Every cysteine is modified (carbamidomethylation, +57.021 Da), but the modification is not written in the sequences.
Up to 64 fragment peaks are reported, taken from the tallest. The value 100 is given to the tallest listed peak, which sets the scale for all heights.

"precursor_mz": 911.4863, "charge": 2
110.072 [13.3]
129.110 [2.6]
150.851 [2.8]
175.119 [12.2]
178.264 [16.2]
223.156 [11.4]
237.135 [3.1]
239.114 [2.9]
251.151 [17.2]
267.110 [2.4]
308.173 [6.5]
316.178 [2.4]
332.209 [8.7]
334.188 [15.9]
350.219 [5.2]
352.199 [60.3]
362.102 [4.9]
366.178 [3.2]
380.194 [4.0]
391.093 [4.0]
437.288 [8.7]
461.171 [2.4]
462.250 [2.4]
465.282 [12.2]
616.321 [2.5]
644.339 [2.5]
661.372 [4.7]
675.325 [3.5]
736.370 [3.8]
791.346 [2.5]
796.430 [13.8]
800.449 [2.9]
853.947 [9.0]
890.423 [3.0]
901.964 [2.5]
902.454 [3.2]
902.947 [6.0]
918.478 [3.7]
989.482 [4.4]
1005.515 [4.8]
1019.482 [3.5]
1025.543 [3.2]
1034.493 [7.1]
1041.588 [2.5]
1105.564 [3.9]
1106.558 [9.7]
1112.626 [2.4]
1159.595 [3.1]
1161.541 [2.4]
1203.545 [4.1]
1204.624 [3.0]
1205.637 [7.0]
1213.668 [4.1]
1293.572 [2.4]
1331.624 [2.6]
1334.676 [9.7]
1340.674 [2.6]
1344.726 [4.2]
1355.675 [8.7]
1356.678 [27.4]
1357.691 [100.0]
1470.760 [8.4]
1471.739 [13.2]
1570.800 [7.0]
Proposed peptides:
1. ITHIPTGIVVACQQER, probability 90%
PTMs: only the fixed ones
Calculated monoisotopic mass: 1820.9567 Da
Error: +0.7 ppm
Matched intensity: 50%
Backbone bonds with an ion: 7 of 15
Protein's organism: Rhizobium etli
Interpreted peaks: 1357.691 [y12], 352.199 [b3], 251.151 [int HI], 334.188 [b3-H2O], 110.072 [immonium H], 465.282 [b4], 175.119 [y1], 223.156 [int HI-CO], 437.288 [a4], 989.482 [y8], 1159.595 [y10], 890.423 [y7], 239.114 [int TH], 1340.674 [y12-NH3], 791.346 [y6]

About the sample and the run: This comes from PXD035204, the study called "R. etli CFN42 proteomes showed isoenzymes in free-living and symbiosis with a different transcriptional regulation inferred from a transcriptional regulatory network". The material is from Rhizobium etli CFN 42. Conditions of this sample: strain: CFN42; material: free-living cells; setting: free-living culture; time: 6 h growth; medium: minimal medium with ammonium chloride and succinate. Digestion of the proteins employed trypsin. For these measurements the instrument was LTQ and fragmentation was done by HCD.